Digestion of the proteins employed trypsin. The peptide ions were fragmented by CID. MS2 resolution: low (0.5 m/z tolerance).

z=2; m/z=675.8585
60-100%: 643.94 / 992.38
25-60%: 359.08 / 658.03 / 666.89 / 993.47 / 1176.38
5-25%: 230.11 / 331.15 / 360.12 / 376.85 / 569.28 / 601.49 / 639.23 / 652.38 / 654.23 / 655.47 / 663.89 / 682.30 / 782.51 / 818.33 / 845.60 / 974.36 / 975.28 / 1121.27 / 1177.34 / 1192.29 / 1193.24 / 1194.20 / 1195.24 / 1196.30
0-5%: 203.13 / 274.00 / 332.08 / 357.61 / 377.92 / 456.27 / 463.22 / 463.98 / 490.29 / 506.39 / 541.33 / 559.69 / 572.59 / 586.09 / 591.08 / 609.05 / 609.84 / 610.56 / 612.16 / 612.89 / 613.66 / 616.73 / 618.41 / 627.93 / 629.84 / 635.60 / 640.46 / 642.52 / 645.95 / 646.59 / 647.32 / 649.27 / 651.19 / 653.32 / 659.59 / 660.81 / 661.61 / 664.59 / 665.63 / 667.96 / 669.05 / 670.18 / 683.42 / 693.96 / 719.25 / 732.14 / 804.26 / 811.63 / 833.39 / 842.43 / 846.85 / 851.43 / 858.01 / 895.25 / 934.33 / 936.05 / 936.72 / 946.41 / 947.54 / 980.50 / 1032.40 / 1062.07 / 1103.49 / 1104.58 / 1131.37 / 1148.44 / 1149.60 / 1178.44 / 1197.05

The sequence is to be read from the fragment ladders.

Taking the precursor at m/z 675.8585 with its charge of 2+, we get a neutral mass of 1349.702 Da.

y series, C-terminal end first, starting from the mass of water plus a proton (19.018):
y? 376.85: +357.83 = a gap (residues unknown)
y? 895.25: +518.40 = a gap (residues unknown)
y? 992.38: +97.13 = P
From the end of the y ladder to the whole peptide (MH+): 358.33 = E with the terminal +229.16

Reading the b ions from the N-terminus, with a proton (1.007) as the start:
b1 359.08: +358.07 = E with the terminal +229.16
b3 569.28: +210.20 = a gap, perhaps L/I + P
b4 682.30: +113.02 = L/I
b5 845.60: +163.30 = Y
b6 974.36: +128.76 = E
b8 1176.38: +202.02 = a gap, perhaps A + M, or D + S, or T + T
Gap between the last b ion and the whole peptide (MH+, less water): 156.32 = R

Given the precursor mass, the b ion at 569.28 and the y ion at 895.25 break bonds that are 112.81 apart: L/I

So far the sequence reads [+229.1629]-EPLLYE{202.02}R, with masses in place of the unread parts. L stands for leucine or isoleucine, which have the same mass.

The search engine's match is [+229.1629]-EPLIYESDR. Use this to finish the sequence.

SD weighs 202.059, for the gap of 202.02.
Its calculated mass is 1349.703 Da, and the precursor gives 1349.702.

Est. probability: 99%
Peaks accounted for:
  331.15 a1
  359.08 b1
  376.85 y3
  377.92 y3 iso1
  541.33 a3
  569.28 b3
  651.19 y5-H2O
  654.23 a4
  666.89 parent-H2O(2+)
  682.30 b4
  683.42 b4 iso1
  845.60 b5
  895.25 y7
  974.36 b6
  975.28 b6 iso1
  992.38 y8
  993.47 y8 iso1
  1176.38 b8
  1177.34 b8 iso1